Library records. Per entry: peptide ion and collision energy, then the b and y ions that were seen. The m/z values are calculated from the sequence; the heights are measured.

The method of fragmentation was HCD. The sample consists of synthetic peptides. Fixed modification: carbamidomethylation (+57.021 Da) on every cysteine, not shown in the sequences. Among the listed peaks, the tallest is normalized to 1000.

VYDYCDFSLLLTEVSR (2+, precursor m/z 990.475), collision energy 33
1017.594 : 1000 "y9+"
817.478 : 677 "y7+"
1439.720 : 658 "y12+"
378.166 : 643 "b3+"
704.394 : 632 "y6+"
1279.689 : 551 "y11+"
930.562 : 412 "y8+"
1164.662 : 394 "y10+"
591.310 : 364 "y5+"
490.262 : 339 "y4+"
175.119 : 305 "y1+"
1602.783 : 258 "y13+"
263.139 : 237 "b2+"
361.219 : 200 "y3+"

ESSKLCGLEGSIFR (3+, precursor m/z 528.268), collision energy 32
579.325 : 1000 "y5+"
708.367 : 775 "y6+"
322.187 : 333 "y2+"
522.303 : 174 "y4+"
175.119 : 167 "y1+"
435.271 : 137 "y3+"
762.345 : 77 "b7+"
878.473 : 76 "y8+"
683.861 : 72 "y12++"
1038.504 : 51 "y9+"
217.082 : 51 "b2+"
821.452 : 42 "y7+"
640.345 : 29 "y11++"
875.429 : 27 "b8+"
1151.588 : 26 "y10+"
261.655 : 21 "y4++"
218.139 : 18 "y3++"

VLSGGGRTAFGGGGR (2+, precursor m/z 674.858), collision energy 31
213.160 : 1000 "b2+"
175.119 : 674 "y1+"
722.358 : 668 "y8+"
621.310 : 461 "y7+"
403.205 : 442 "y5+"
550.273 : 422 "y6+"
1174.596 : 405 "b14+"
568.781 : 404 "y13++"
627.357 : 349 "b7+"
625.323 : 300 "y14++"
525.265 : 295 "y12++"
946.510 : 254 "b10+"
300.192 : 172 "b3+"
346.183 : 170 "y4+"
799.442 : 153 "b9+"
1003.532 : 142 "b11+"
1060.553 : 136 "b12+"
1136.556 : 118 "y13+"
439.733 : 107 "y9++"
289.162 : 91 "y3+"

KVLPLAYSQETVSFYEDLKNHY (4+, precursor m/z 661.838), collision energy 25
622.429 : 1000 "b6+"
182.081 : 980 "y1+"
758.359 : 880 "y12++"
658.301 : 801 "y10++"
822.881 : 793 "y13++"
930.426 : 546 "y15++"
707.836 : 452 "y11++"
341.255 : 387 "b3+"
785.492 : 359 "b7+"
886.910 : 281 "y14++"
551.392 : 243 "b5+"
768.699 : 192 "y19+++"
1011.958 : 164 "y16++"
674.974 : 159 "y16+++"
620.620 : 156 "y15+++"
614.785 : 117 "y9++"
311.718 : 97 "b6++"
789.389 : 93 "y6+"
436.766 : 86 "b8++"
872.524 : 85 "b8+"
565.316 : 66 "b10++"

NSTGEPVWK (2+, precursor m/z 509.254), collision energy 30
715.377 : 1000 "y6+"
529.313 : 874 "y4+"
816.425 : 855 "y7+"
333.192 : 483 "y2+"
202.082 : 366 "b2+"
147.113 : 243 "y1+"
903.457 : 170 "y8+"
658.356 : 87 "y5+"
408.716 : 50 "y7++"
432.261 : 48 "y3+"
265.160 : 22 "y4++"
303.130 : 20 "b3+"

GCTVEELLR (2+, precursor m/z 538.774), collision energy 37
659.372 : 1000 "y5+"
859.488 : 823 "y7+"
758.441 : 586 "y6+"
530.330 : 387 "y4+"
175.119 : 275 "y1+"
218.059 : 260 "b2+"
401.287 : 208 "y3+"
288.203 : 105 "y2+"
319.107 : 73 "b3+"
379.724 : 16 "y6++"